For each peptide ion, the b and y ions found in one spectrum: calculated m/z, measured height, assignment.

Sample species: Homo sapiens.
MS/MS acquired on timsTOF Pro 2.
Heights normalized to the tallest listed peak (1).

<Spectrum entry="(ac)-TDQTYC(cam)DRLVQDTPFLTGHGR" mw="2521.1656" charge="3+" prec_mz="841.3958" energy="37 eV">
<mz_array>488.199 442.741 394.214 493.264 884.474 664.341 1294.573 1068.518 787.421 856.447 614.807 1017.994 1100.548 1537.659 369.199 527.268 550.778 1638.706 1228.607 1082.421 651.262 936.463 1422.632 387.151 985.521 1195.505 426.221 640.353</mz_array>
<intensity_array>1.00 0.82 0.77 0.64 0.60 0.56 0.45 0.40 0.38 0.38 0.32 0.32 0.30 0.30 0.28 0.26 0.25 0.22 0.20 0.19 0.11 0.10 0.09 0.09 0.09 0.09 0.08 0.08</intensity_array>
<ion>"b4" "y8^2" "y7^2" "y9^2" "y8" "y12^2" "b10" "y18^2" "y7" "y15^2" "y11^2" "y17^2" "y10" "b12" "y3" "y5" "y10^2" "b13" "y11" "b8" "b5" "y16^2" "b11" "b3" "y9" "b9" "y4" "y6"</ion>
</Spectrum>

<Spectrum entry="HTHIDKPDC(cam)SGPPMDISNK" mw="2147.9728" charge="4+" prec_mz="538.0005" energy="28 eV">
<mz_array>576.299 596.264 415.219 376.173 624.775 804.392 472.733 461.272 552.748 944.458 261.156 707.339 732.379 604.284 901.445 239.114 451.226 489.257 348.188 673.301</mz_array>
<intensity_array>1.00 0.96 0.70 0.67 0.60 0.58 0.53 0.52 0.52 0.48 0.36 0.30 0.28 0.26 0.24 0.23 0.23 0.23 0.12 0.11</intensity_array>
<ion>"y5" "b10^2" "b7^2" "b3" "b11^2" "y7" "b8^2" "y4" "b9^2" "b8" "y2" "y6" "b6" "b5" "y8" "b2" "y8^2" "b4" "y3" "b12^2"</ion>
</Spectrum>

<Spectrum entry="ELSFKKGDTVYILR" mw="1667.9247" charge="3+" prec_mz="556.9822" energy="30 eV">
<mz_array>596.856 564.350 713.906 936.515 663.419 288.203 1064.610</mz_array>
<intensity_array>1.00 0.56 0.43 0.43 0.35 0.27 0.14</intensity_array>
<ion>"y10^2" "y4" "y12^2" "y8" "y5" "y2" "y9"</ion>
</Spectrum>

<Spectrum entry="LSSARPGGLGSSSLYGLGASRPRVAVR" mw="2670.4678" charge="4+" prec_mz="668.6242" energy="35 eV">
<mz_array>619.876 534.823 701.407 801.465 839.473 757.949 612.346 1157.591 591.365 917.008 579.299 420.240 535.783 1070.559 697.447 669.368 506.312 896.495 492.267 726.389 830.936 973.550 349.227 983.527</mz_array>
<intensity_array>1.00 0.83 0.83 0.43 0.43 0.42 0.38 0.35 0.34 0.32 0.29 0.29 0.25 0.25 0.24 0.20 0.18 0.15 0.14 0.07 0.07 0.07 0.07 0.07</intensity_array>
<ion>"y12^2" "y10^2" "y13^2" "y15^2" "b9" "y14^2" "b6" "b13" "y11^2" "y18^2" "b13^2" "b9^2" "b12^2" "b12" "y6" "b7" "y9^2" "b10" "b11^2" "b8" "b18^2" "y19^2" "y6^2" "b11"</ion>
</Spectrum>